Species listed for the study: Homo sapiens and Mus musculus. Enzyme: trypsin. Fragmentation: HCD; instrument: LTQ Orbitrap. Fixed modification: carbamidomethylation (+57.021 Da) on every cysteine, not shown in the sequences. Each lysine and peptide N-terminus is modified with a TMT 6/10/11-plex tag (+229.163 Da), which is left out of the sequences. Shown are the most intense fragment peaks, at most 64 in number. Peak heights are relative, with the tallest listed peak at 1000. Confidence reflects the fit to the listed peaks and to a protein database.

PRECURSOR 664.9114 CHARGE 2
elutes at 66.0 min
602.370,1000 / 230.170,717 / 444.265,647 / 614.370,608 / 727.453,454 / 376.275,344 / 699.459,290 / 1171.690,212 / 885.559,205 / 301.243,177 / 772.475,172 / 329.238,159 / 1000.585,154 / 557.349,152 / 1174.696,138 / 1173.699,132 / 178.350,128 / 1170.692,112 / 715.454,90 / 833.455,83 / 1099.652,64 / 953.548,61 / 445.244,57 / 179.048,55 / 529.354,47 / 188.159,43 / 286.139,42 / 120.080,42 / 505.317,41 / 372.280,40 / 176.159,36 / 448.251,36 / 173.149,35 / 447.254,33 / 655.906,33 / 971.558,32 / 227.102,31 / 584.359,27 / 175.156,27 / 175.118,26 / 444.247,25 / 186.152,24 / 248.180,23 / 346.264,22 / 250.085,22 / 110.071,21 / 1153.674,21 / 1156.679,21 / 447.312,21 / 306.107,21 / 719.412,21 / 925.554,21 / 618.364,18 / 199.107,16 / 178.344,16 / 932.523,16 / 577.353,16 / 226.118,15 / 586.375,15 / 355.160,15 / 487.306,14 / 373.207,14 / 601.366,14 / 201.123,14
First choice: VDLGLPEK
Confidence: high
Other candidates: none in contention
PTMs: only the fixed ones
Calculated monoisotopic mass: 1327.8117 Da
Explained intensity: 76%
Cleavages seen: 7 of 7
Observed mass: 1327.808 Da
Order not fixed by the main ion series: none
Ions assigned:
602.37 → y3+
230.17 → whole tag
444.27 → b2+
614.37 → b4+
727.45 → b5+
376.28 → y1+
699.46 → a5+
885.56 → y6+
301.24 → a1+
772.48 → y5+
329.24 → b1+
1000.59 → y7+
557.35 → b3+
715.45 → y4+
953.55 → b7+
529.35 → a3+
286.14 → int(DLG)
505.32 → y2+
655.91 → p-H2O++
227.10 → int(PE)
584.36 → y3-H2O+
925.55 → a7+
199.11 → int(PE-CO)
586.38 → a4+
487.31 → y2-H2O+